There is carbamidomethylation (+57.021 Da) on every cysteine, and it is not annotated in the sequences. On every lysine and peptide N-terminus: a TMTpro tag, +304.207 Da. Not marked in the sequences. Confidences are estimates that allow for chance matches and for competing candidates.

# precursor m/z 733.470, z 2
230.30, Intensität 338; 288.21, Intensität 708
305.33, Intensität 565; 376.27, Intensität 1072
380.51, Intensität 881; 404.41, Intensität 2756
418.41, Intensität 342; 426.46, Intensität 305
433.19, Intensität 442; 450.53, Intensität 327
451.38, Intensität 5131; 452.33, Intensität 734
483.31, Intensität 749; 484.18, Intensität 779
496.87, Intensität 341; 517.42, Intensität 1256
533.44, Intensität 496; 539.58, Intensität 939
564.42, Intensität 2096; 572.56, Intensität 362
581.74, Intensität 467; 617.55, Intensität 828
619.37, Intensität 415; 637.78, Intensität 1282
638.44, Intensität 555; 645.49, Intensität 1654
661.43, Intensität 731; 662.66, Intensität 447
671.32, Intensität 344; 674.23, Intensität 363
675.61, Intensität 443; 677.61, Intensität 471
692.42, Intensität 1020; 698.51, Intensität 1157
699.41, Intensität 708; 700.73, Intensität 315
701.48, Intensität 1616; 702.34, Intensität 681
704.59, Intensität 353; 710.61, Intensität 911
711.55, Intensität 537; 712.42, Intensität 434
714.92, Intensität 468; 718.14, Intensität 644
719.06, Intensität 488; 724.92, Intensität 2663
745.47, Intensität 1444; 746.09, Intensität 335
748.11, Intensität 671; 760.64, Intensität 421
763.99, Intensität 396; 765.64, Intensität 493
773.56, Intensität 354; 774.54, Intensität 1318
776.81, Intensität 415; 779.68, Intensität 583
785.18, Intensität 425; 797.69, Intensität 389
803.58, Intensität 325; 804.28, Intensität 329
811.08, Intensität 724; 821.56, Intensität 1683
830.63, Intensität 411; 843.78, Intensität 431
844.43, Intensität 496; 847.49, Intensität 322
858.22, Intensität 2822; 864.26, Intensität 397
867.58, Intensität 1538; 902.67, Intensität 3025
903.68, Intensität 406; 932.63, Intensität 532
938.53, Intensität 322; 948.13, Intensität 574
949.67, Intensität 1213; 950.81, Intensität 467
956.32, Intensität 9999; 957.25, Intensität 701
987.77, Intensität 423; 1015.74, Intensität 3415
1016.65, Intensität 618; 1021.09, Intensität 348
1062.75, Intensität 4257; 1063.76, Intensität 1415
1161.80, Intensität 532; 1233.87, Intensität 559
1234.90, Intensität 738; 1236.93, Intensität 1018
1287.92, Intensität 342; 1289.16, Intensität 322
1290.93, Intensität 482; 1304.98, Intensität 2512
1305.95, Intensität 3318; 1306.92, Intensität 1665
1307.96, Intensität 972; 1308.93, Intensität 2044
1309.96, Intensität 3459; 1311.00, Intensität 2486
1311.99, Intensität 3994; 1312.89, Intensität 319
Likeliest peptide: VLQEQIK, probability 0.90; or VLQEQLK, probability 0.10
The I/L forms fit the peaks equally well.
Modifications: only the fixed ones; Chemical formula: C54[13C]14H118N12[15N]4O18; Precursor neutral mass: 1464.925 Da
Peak annotations, taking the likeliest candidate: 376.27 is a1, 404.41 is b1, 451.38 is y1, 452.33 is y1 isotope, 517.42 is b2, 564.42 is y2, 617.55 is a3, 645.49 is b3, 692.42 is y3, 774.54 is b4, 803.58 is y4-H2O, 821.56 is y4, 902.67 is b5, 903.68 is b5 isotope, 932.63 is y5-NH3, 949.67 is y5, 950.81 is y5 isotope, 1015.74 is b6, 1016.65 is b6 isotope, 1062.75 is y6, 1063.76 is y6 isotope

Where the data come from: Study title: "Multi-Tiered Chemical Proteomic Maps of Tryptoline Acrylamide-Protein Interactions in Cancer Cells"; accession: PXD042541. Sample from Homo sapiens. Recorded for this sample: strain: Ramos; material: cells. The enzyme used for digestion was trypsin. Precursors were fragmented using CID. Expect fragment mass errors of up to 0.5 m/z.